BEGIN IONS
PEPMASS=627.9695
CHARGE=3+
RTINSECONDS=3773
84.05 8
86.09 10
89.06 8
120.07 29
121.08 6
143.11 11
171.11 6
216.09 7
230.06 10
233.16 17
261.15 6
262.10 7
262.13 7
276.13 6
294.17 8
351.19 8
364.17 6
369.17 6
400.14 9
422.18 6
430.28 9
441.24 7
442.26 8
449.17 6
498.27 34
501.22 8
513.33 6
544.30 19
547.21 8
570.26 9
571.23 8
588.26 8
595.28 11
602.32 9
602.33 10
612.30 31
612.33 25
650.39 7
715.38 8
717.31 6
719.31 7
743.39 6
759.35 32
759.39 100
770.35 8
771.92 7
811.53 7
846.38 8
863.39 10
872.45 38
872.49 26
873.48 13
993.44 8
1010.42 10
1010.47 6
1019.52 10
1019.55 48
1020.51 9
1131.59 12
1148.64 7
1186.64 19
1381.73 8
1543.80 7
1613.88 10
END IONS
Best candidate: AVDNTSFQFLFNFGFK [90%]
Elemental formula: C91H124N20O24; Precursor mass error: -12.2 ppm; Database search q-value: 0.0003; Protein match: Outer membrane protein (F7218_01095, A0A7K1NYL6); Protein positions: 193-208; Order not fixed by the main ion series: A1-T5, F7-Q8, F13-K16
Peak assignments:
ion	m/z
immonium L/I	86.09
y4	498.27
b5	501.22
b6-H2O	570.26
b6-NH3	571.23
b6	588.26
y5-NH3	595.28
y5	612.30
b7-H2O	717.31
y6	759.39
b8-NH3	846.38
b8	863.39
y7	872.45
b9-NH3	993.44
b9	1010.47
y8	1019.55

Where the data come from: Sample details: organism: Helicobacter pylori. Digestion: trypsin.